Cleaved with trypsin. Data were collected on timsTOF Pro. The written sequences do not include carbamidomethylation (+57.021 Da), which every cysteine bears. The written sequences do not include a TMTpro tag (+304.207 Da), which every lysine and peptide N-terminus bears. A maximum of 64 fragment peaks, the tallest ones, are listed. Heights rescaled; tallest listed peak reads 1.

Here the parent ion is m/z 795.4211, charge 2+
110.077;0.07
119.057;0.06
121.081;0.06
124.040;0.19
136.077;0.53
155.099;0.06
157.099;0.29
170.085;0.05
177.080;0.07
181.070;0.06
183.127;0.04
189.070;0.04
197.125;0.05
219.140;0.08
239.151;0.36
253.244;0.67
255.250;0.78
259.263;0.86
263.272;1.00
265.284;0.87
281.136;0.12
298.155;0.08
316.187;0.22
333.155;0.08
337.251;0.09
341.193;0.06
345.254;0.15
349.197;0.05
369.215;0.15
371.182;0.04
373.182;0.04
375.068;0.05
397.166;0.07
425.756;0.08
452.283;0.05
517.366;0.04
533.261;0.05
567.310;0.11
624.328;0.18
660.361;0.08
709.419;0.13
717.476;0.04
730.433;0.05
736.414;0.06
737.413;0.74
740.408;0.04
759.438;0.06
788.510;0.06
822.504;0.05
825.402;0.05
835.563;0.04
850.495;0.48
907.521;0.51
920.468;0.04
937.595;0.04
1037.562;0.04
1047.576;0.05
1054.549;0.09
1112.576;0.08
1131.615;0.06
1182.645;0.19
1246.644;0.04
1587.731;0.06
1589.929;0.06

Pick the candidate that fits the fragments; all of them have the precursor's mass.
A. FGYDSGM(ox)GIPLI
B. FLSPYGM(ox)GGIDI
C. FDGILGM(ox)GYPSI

C. Count of matched b and y ions: 1 for A, 1 for B and 8 for C.

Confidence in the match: 90%
Ions assigned: 136.077 [imm Y], 316.187 [y3], 452.283 [b1], 567.310 [b2], 624.328 [b3], 709.419 [a4], 737.413 [b4], 822.504 [a5], 850.495 [b5], 907.521 [b6], 1047.576 [b8-CH4SO], 1054.549 [b7]